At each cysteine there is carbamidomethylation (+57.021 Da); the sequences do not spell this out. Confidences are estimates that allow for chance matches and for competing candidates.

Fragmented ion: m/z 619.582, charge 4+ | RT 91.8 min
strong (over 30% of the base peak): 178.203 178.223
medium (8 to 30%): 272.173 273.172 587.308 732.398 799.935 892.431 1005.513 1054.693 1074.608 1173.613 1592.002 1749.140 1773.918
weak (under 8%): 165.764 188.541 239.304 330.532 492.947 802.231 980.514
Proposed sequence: LDYFLLSHSLLPALCDSK(gg)IR
How sure: uncertain, 60%
Alternative assignments: something unlisted (uncertain, 40%)
Precursor neutral mass: 2474.299 Da
Peaks accounted for:
y5 732.398
y6 892.431
y7 1005.513
y9 1173.613
y9²⁺ 587.308

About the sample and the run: The biological material was derived from Homo sapiens. The sample: strain: HEK293T; material: cells; genotype: mysterin RING finger mutant (H4014N) overexpression; extract: K-ε-GG ubiquitin remnant peptide enrichment. The protease used was trypsin. Acquisition details: instrument Orbitrap Fusion Lumos, fragmentation HCD.